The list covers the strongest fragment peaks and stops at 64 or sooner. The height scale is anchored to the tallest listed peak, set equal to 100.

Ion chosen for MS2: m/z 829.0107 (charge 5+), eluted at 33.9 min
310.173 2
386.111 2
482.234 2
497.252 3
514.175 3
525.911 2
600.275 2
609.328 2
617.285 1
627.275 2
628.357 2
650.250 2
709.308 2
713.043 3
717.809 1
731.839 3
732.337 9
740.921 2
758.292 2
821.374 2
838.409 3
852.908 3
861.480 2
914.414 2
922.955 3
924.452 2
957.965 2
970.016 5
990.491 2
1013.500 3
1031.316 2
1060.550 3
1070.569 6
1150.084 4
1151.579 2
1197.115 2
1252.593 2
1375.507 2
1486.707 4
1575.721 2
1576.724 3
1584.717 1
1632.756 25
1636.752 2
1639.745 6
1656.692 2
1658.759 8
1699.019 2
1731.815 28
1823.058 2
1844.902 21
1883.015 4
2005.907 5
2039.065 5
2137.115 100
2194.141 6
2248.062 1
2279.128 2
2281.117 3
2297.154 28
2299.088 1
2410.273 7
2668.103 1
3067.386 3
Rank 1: unknown

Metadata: organism=Homo sapiens. For digestion, trypsin was used. The instrument in this experiment was maXis.